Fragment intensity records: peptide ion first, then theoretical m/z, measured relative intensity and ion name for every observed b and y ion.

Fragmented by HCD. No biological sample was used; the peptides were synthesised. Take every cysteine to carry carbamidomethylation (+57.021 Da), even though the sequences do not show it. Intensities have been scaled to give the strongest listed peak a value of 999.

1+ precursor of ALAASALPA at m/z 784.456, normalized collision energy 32
  185.128	138 (b2)
  187.108	351 (y2)
  256.166	393 (b3)
  300.192	117 (y3)
  327.203	244 (b4)
  414.235	563 (b5)
  485.272	999 (b6)
  598.356	159 (b7)

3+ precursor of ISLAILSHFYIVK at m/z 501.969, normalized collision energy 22
  147.113	20 (y1)
  201.123	200 (b2)
  246.181	10 (y2)
  385.245	40 (b4)
  447.248	30 (y7 2+)
  498.329	20 (b5)
  503.790	50 (y8 2+)
  522.329	10 (y4)
  560.332	120 (y9 2+)
  595.850	290 (y10 2+)
  652.392	739 (y11 2+)
  695.908	999 (y12 2+)
  806.456	20 (y6)
  893.488	50 (y7)
  1006.572	30 (y8)

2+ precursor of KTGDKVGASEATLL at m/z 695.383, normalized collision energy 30
  132.102	107 (y1)
  230.150	71 (b2)
  245.186	464 (y2)
  346.234	89 (y3)
  402.198	125 (b4)
  487.251	107 (b10 2+)
  522.770	303 (b11 2+)
  530.293	125 (b5)
  573.293	999 (b12 2+)
  629.362	161 (b6)
  629.836	589 (b13 2+)
  686.383	303 (b7)
  757.420	161 (b8)
  844.452	71 (b9)
  973.495	178 (b10)
  1044.532	285 (b11)
  1145.580	482 (b12)
  1160.616	89 (y12)
  1261.663	125 (y13)

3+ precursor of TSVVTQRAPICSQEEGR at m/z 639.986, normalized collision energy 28
  189.087	140 (b2)
  232.140	30 (y2)
  288.155	120 (b3)
  361.183	20 (y3)
  386.719	10 (b7 2+)
  387.224	50 (b4)
  422.238	20 (b8 2+)
  433.177	20 (y7 2+)
  470.764	10 (b9 2+)
  490.226	30 (y4)
  538.245	40 (y9 2+)
  573.764	10 (y10 2+)
  618.284	20 (y5)
  651.815	60 (y11 2+)
  705.316	80 (y6)
  715.844	170 (y12 2+)
  766.368	999 (y13 2+)
  772.431	10 (b7)
  815.902	949 (y14 2+)
  843.468	40 (b8)
  865.436	370 (y15 2+)
  908.952	60 (y16 2+)
  978.431	10 (y8)
  1053.605	20 (b10)
  1075.484	40 (y9)
  1146.521	10 (y10)

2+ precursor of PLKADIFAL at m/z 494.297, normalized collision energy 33
  132.102	999 (y1)
  203.139	899 (y2)
  211.144	140 (b2)
  263.155	60 (b5 2+)
  339.239	200 (b3)
  350.207	70 (y3)
  393.231	60 (b7 2+)
  410.276	130 (b4)
  525.303	400 (b5)
  638.387	380 (b6)
  777.451	170 (y7)
  785.456	500 (b7)
  856.493	310 (b8)
  890.535	70 (y8)

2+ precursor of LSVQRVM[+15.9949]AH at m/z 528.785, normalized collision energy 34
  156.077	999 (y1)
  201.123	190 (b2)
  227.114	240 (y2)
  315.163	10 (y5 2+)
  342.214	20 (b6 2+)
  374.149	50 (y3)
  379.192	30 (y6 2+)
  428.250	30 (b4)
  428.727	160 (y7 2+)
  472.243	320 (y8 2+)
  473.218	30 (y4)
  584.352	110 (b5)
  629.319	60 (y5)
  683.420	100 (b6)
  757.377	130 (y6)
  856.446	150 (y7)
  901.492	180 (b8)
  943.478	140 (y8)

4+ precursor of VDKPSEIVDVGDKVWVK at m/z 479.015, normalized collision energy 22
  147.113	21 (y1)
  215.103	64 (b2)
  328.666	64 (b6 2+)
  382.217	42 (y10 3+)
  385.208	42 (b7 2+)
  416.240	42 (y7 2+)
  419.912	42 (y11 3+)
  465.774	361 (y8 2+)
  492.256	85 (b9 2+)
  523.287	234 (y9 2+)
  524.287	64 (y14 3+)
  566.986	191 (y15 3+)
  572.822	404 (y10 2+)
  605.328	999 (y16 3+)
  629.364	149 (y11 2+)
  656.325	170 (b6)
  769.409	106 (b7)
  785.927	191 (y14 2+)
  831.472	21 (y7)

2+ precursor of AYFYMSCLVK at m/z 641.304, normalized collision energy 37
  147.113	250 (y1)
  235.108	999 (b2)
  246.181	220 (y2)
  359.265	180 (y3)
  382.176	130 (b3)
  519.296	220 (y4)
  545.239	20 (b4)
  606.328	539 (y5)
  737.368	659 (y6)
  900.432	529 (y7)
  1047.500	270 (y8)

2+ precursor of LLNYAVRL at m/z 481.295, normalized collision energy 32
  132.102	30 (y1)
  227.175	170 (b2)
  288.203	40 (y2)
  341.218	50 (b3)
  387.271	80 (y3)
  458.309	220 (y4)
  621.372	280 (y5)
  735.415	999 (y6)
  848.499	180 (y7)

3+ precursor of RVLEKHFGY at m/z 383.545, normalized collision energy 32
  182.081	999 (y1)
  239.103	386 (y2)
  256.177	726 (b2)
  326.166	45 (y5 2+)
  369.261	568 (b3)
  382.232	295 (b6 2+)
  386.171	45 (y3)
  455.767	182 (b7 2+)
  484.277	182 (b8 2+)
  498.303	636 (b4)
  523.230	204 (y4)
  626.398	568 (b5)
  651.325	114 (y5)
  763.457	91 (b6)
  780.367	68 (y6)

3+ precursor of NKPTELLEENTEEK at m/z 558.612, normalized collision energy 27
  147.113	50 (y1)
  203.103	10 (y3 2+)
  276.155	80 (y2)
  285.648	30 (b5 2+)
  342.190	110 (b6 2+)
  398.732	60 (b7 2+)
  405.198	60 (y3)
  439.691	40 (y7 2+)
  463.253	40 (b8 2+)
  496.233	100 (y8 2+)
  506.246	90 (y4)
  552.775	20 (y9 2+)
  570.288	460 (b5)
  620.289	250 (y5)
  635.320	20 (b11 2+)
  683.372	989 (b6)
  716.346	50 (y12 2+)
  749.331	539 (y6)
  796.456	210 (b7)
  878.374	999 (y7)
  925.499	60 (b8)
  991.458	230 (y8)
  1054.542	10 (b9)
  1104.542	20 (y9)

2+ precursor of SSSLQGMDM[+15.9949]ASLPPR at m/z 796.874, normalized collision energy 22
  369.224	999 (y3)
  375.187	29 (b4)
  482.309	57 (y4)
  503.246	86 (b5)
  569.341	57 (y5)
  609.784	57 (y11 2+)
  666.326	29 (y12 2+)
  902.440	57 (y8)
  1024.407	29 (b10)
  1033.480	29 (y9)
  1090.502	257 (y10)
  1111.439	57 (b11)
  1218.561	86 (y11)
  1224.524	285 (b12)